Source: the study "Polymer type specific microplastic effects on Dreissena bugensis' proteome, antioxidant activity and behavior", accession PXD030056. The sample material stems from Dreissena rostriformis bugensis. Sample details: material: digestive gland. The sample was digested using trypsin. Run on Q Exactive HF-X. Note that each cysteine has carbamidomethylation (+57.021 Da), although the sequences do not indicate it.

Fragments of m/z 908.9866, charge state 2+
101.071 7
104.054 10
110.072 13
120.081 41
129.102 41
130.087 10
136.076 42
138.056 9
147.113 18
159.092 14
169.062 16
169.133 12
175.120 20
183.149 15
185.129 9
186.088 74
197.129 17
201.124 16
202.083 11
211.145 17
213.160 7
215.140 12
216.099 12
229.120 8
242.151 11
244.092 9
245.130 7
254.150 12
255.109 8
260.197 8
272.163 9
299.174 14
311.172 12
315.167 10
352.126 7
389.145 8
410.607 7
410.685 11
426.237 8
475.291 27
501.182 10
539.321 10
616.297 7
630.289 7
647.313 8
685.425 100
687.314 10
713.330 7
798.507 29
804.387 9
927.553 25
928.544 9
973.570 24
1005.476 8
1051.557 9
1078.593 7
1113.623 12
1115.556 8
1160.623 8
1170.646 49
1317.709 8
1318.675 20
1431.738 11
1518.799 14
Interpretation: GQLSNFGWELPISQIK
Certainty: confident
PTMs: none | Chemical formula: C84H129N21O24 | Calculated mass: 1815.9519 Da | Source protein: EDR1/CTR1/ARMC3-like peptidase-like domain-containing protein (DPMN_113434, A0A9D4KHI2) | Protein positions: 790-805 | Neutral mass: 1815.959 Da | Order not fixed by the main ion series: G1-Q2, P11-I12, S13-Q14
Peak annotations: 685.425 [y6] | 186.088 [b2] | 1170.646 [y10] | 129.102 [y1-H2O] | 120.081 [F immonium] | 798.507 [y7] | 475.291 [y4] | 927.553 [y8] | 147.113 [y1] | 211.145 [int(LP)] | 169.062 [b2-NH3] | 201.124 [int(LS)] | 183.149 [int(LP-CO)] | 159.092 [W immonium] | 299.174 [b3] | 1518.799 [y13] | 1113.623 [y9] | 216.099 [int(SQ)] | 202.083 [int(SN)] | 242.151 [int(QL)] | 1431.738 [y12] | 539.321 [int(PISQI)] | 130.087 [y1-NH3] | 315.167 [int(LSN)] | 687.314 [b7-NH3] | 260.197 [y2] | 426.237 [int(PISQ)] | 647.313 [b6] | 1317.709 [y11] | 101.071 [Q immonium] | 630.289 [b6-NH3]